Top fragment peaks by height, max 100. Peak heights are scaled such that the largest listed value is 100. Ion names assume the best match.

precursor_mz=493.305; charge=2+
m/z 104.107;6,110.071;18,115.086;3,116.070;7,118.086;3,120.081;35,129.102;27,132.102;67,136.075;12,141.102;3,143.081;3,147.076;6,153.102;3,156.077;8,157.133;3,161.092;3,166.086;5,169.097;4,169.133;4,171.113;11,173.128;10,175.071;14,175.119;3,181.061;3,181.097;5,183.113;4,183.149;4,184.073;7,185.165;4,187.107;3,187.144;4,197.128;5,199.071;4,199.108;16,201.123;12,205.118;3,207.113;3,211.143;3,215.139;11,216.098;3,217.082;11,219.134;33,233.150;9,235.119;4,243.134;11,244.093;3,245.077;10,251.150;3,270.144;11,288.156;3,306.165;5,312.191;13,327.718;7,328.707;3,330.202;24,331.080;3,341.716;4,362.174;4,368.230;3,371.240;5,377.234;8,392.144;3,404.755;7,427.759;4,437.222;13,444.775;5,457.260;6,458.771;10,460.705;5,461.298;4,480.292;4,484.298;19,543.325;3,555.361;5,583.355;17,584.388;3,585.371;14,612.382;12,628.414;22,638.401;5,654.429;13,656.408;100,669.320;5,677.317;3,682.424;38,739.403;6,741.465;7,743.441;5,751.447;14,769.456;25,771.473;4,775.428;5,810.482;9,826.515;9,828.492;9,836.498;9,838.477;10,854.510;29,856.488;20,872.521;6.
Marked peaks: y1 at 132.102 | a2 at 187.144 | b2-H2O at 197.128 | b2 at 215.139 | y2 at 233.150 | int(TAP) at 270.144 | y3-H2O at 312.191 | b6²⁺ at 328.707 | y3 at 330.202 | b7-H2O²⁺ at 368.230 | b3 at 371.240 | b7²⁺ at 377.234 | b8²⁺ at 427.759 | precursor-H2O²⁺ at 484.298 | b5 at 585.371 | a6 at 628.414 | b6-H2O at 638.401 | b6 at 656.408 | y7 at 771.473 | a8 at 826.515 | b8-H2O at 836.498 | b8 at 854.510 | y8 at 872.521
Top candidate: ITRITAPTL (prob. 99%)
Formula: C44H80N12O13
Calculated monoisotopic mass: 984.5968 Da
Intensity explained: 38%
Protein match: Serine incorporator 3 (SERINC3, Q13530)
Position in protein: 303-311
Organism: Homo sapiens
Neutral mass: 984.595 Da
Order taken from the database: I4-T5

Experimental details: Organism(s): Homo sapiens. The study tests how the acetonitrile concentration used to elute MHC class I ligands from C18 cartridges changes which ligands are recovered, including modified peptides and allele-specific ligands. Immunoprecipitated MHC eluates from one cell line lysate were split and eluted with 5%, 20%, 35%, 50% acetonitrile or a sequential mix. The data also support a new MHC class I ligand prediction algorithm. The sample: strain: LP-1; material: cell line MHC class I immunopeptides; extract: sequential acetonitrile elution (mix). No protease step here; the peptides were measured undigested. MS/MS on Q Exactive, fragmentation by HCD.